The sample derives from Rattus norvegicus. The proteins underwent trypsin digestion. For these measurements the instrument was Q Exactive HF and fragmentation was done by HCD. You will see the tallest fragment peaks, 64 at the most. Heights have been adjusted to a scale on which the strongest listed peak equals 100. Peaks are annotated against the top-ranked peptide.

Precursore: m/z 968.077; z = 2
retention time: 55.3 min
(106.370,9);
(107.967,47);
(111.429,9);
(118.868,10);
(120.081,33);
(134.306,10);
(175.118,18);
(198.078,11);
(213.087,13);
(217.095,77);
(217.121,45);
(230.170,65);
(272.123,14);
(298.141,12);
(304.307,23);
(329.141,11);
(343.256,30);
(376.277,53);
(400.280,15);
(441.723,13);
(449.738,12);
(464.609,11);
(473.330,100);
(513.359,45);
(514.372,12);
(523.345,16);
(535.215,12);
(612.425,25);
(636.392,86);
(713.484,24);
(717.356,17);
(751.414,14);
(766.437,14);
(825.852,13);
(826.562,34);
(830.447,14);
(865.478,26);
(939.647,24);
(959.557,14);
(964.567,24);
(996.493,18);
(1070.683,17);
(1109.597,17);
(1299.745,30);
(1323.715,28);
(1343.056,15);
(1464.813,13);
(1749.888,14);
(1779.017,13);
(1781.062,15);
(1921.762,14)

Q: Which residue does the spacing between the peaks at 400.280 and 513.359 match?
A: The residue matching the gap of 113.079 is leucine or isoleucine (L/I), residue mass 113.084.

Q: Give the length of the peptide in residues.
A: Residue count: 13.

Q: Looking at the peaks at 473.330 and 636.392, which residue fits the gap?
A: The spacing of 163.062 matches tyrosine (Y), whose residue mass is 163.063.

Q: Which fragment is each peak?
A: 376.277 is y(1) +K[TMT6plex], 473.330 is y(2) +P, 636.392 is y(3) +Y, 751.414 is y(4) +D, 865.478 is y(5) +N, 996.493 is y(6) +M, 1109.597 is y(7) +L, 1323.715 is y(9) +TI, 343.256 is b(1) +[TMT6plex]-I, 400.280 is b(2) +G, 513.359 is b(3) +I, 612.425 is b(4) +V, 713.484 is b(5) +T, 826.562 is b(6) +I, 939.647 is b(7) +L, 1070.683 is b(8) +M, 1299.745 is b(10) +ND, 959.557 is p-NH3^2, 230.170 is intact tag

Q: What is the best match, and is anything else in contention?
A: [TMT6plex]-IGIVTILMNDYPK[TMT6plex]
How sure: firm, 99%

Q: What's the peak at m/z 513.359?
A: The annotation at m/z 513.359 is b(3), which stands for the first 3 residues (IGI), charge 1+.

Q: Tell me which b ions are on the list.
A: b1, b2, b3, b4, b5, b6, b7, b8 and b10.

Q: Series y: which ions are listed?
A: y1, y2, y3, y4, y5, y6, y7 and y9.